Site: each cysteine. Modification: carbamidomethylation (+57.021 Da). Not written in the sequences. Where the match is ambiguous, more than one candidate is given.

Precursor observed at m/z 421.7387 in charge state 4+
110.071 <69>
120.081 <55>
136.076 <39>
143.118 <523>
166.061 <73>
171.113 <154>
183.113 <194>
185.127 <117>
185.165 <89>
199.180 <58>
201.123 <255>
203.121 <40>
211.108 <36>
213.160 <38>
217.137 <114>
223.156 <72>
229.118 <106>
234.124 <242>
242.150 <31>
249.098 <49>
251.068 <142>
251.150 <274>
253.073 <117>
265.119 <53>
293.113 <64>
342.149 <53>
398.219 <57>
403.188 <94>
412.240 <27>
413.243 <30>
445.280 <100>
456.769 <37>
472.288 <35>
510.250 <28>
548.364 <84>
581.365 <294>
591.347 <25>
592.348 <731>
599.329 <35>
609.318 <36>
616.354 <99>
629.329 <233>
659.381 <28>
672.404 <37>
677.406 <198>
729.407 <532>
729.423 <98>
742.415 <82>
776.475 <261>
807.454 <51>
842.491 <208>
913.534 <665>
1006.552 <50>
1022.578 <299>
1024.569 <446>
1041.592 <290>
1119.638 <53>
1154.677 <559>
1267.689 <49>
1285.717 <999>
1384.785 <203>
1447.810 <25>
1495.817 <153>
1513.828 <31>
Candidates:
* AVEVMIQHVENLK(+8)R(+10)	very strong, 99%
Molecular formula: C60[13C]12H124N16[15N]6O21S | Mass error: +0.0 ppm | Matched intensity: 50% | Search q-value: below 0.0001 | Protein's organism: Homo sapiens | Observed mass: 1682.926 Da
Annotated peaks:
110.071 <69> immonium H
120.081 <55> ?
136.076 <39> ?
143.118 <523> a2
166.061 <73> ?
171.113 <154> b2
183.113 <194> ?
185.127 <117> y1
185.165 <89> ?
199.180 <58> ?
201.123 <255> int. VE-CO
203.121 <40> ?
211.108 <36> int. VE-H2O
213.160 <38> ?
217.137 <114> ?
223.156 <72> ?
229.118 <106> int. VE
234.124 <242> ?
242.150 <31> int. IQ
249.098 <49> ?
251.068 <142> ?
251.150 <274> ?
253.073 <117> ?
265.119 <53> ?
293.113 <64> ?
342.149 <53> ?
398.219 <57> ?
403.188 <94> ?
412.240 <27> ?
413.243 <30> ?
445.280 <100> ?
456.769 <37> ?
472.288 <35> ?
510.250 <28> int. MIQH
548.364 <84> y4
581.365 <294> ?
591.347 <25> ?
592.348 <731> ?
599.329 <35> ?
609.318 <36> ?
616.354 <99> ?
629.329 <233> ?
659.381 <28> ?
672.404 <37> ?
677.406 <198> y5
729.407 <532> ?
729.423 <98> ?
742.415 <82> ?
776.475 <261> y6
807.454 <51> ?
842.491 <208> ?
913.534 <665> y7
1006.552 <50> ?
1022.578 <299> ?
1024.569 <446> y8-NH3
1041.592 <290> y8
1119.638 <53> ?
1154.677 <559> y9
1267.689 <49> ?
1285.717 <999> y10
1384.785 <203> y11
1447.810 <25> ?
1495.817 <153> y12-H2O
1513.828 <31> y12

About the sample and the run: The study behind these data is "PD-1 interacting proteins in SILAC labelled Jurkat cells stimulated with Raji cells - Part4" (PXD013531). Source organism: Homo sapiens. The study identifies proteins that interact with PD-1 in Jurkat T cells expressing Twin-Strep-tagged PD-1 after contact with SILAC heavy-labelled Raji B cells, expressing or lacking PD-L1, that present the superantigen SEE. Cells were analysed before stimulation and after 2 min of stimulation, in three independent replicates. Sample details: strain: Jurkat T cells with heavy-labelled Raji B cells; material: PD-1-OST affinity-purified complexes from cell lysate; extract: Strep-Tactin affinity purification. Digestion enzyme: trypsin. The mass spectrometer was Orbitrap Fusion Lumos. The peak lists were processed by MaxQuant, which moves fragments of known charge to their 1+ m/z.